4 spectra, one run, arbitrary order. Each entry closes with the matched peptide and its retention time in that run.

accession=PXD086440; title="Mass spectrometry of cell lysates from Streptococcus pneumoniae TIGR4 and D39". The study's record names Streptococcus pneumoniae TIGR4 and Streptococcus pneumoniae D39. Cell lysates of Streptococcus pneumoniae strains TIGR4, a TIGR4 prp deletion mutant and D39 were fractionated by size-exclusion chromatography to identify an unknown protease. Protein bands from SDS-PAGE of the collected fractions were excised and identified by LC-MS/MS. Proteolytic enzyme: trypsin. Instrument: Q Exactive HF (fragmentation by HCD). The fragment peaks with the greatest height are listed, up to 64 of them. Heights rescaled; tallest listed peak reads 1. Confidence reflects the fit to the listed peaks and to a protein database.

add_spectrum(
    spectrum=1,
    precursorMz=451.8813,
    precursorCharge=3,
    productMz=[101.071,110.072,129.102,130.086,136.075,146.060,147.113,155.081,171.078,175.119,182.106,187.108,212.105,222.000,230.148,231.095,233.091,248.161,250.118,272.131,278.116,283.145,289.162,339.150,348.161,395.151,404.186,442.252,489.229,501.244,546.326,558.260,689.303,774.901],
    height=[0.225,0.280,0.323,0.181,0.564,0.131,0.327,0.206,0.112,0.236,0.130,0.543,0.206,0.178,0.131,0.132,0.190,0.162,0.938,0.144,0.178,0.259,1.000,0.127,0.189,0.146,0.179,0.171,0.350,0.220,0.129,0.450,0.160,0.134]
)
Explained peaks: 101.071 Imm-Q; 110.072 Imm-H; 136.075 Imm-Y; 155.081 internal PG; 175.119 y1; 250.118 a2; 272.131 y2-NH3; 278.116 b2; 289.162 y2; 348.161 y6++; 404.186 y3; 489.229 y9++; 501.244 y4; 558.260 y5
Rank 1: NYVPGQHGPN[Deamidated]NR (very likely, 95%)
Elution time: 37.7 minutes

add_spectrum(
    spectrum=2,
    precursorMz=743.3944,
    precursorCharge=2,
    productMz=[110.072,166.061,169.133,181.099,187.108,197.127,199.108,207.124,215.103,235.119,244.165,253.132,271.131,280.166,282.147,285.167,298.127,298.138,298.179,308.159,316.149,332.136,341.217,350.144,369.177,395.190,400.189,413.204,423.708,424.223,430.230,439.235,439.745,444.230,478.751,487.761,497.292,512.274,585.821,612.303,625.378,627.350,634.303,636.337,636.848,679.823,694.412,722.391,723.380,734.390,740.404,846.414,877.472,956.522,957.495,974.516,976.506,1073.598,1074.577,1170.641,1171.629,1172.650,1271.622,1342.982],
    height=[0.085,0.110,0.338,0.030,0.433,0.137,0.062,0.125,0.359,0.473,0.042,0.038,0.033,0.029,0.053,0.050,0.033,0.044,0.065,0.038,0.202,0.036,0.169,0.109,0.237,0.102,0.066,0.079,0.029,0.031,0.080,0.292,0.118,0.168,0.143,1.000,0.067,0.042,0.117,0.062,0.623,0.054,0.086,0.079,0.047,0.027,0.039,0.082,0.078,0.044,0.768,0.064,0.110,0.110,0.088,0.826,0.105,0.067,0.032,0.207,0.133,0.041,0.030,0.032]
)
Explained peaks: 110.072 Imm-H; 169.133 internal PV-CO; 181.099 internal TP-H2O; 187.108 a2; 197.127 internal PV; 199.108 internal TP; 207.124 internal PH-CO; 215.103 b2; 235.119 internal PH; 244.165 y2; 285.167 internal GAR; 298.138 b3-H2O; 316.149 b3; 341.217 y3; 350.144 internal PHN[Deamidated]; 395.190 b4-H2O; 413.204 b4; 439.235 y8++; 487.761 y9++; 512.274 b5; 585.821 y11++; 625.378 y6; 627.350 y12-H2O++; 634.303 internal PHN[Deamidated]GAR; 636.337 y12++; 723.380 y7-NH3; 734.390 parent-H2O++; 740.404 y7; 877.472 y8; 957.495 y9-NH3; 974.516 y9; 1073.598 y10; 1170.641 y11
Rank 1: DVTPVPHN[Deamidated]GARPPK (near certain, 99%)
Elution time: 42.4 minutes

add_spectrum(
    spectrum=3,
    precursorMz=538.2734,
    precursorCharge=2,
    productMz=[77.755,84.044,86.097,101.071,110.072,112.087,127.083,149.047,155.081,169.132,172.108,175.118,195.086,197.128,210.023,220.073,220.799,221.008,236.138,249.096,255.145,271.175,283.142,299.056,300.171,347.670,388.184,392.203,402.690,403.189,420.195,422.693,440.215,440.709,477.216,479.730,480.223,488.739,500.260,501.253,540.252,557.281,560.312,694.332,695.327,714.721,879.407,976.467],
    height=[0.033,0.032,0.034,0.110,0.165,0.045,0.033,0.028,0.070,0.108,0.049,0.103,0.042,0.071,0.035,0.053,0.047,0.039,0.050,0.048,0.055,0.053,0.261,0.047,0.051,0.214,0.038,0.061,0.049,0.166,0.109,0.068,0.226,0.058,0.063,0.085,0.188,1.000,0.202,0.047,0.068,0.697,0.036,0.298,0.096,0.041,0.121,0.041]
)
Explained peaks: 84.044 Imm-Q-NH3; 101.071 Imm-Q; 110.072 Imm-H; 112.087 Imm-R-NH3; 155.081 internal PG; 169.132 a2; 175.118 y1; 195.086 internal HG; 197.128 b2; 236.138 b3-H2O; 283.142 internal PGQ; 347.670 y6++; 403.189 y7-NH3++; 420.195 internal PGQH; 440.215 y8++; 477.216 internal PGQHG; 480.223 y9-NH3++; 488.739 y9++; 500.260 y4; 501.253 b5-H2O; 540.252 y5-NH3; 557.281 y5; 694.332 y6; 879.407 y8; 976.467 y9
Rank 1: VPGQHGPNNR (near certain, 99%)
Elution time: 36.1 minutes

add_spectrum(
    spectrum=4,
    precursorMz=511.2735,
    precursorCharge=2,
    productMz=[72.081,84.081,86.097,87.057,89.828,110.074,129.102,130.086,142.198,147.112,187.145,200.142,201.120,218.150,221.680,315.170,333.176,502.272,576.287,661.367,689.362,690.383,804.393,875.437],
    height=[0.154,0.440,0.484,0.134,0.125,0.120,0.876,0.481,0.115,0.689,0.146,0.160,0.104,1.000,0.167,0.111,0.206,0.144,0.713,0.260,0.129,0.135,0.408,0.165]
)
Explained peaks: 84.081 Imm-K-NH3; 86.097 Imm-L/I; 129.102 y1-H2O; 130.086 y1-NH3; 147.112 y1; 201.120 y2-NH3; 218.150 y2; 333.176 y3; 502.272 parent-H2O++; 576.287 b5; 689.362 b6; 804.393 b7; 875.437 b8
Rank 1: RGFTNIN[Deamidated]AK (near certain, 98%)
Elution time: 41.1 minutes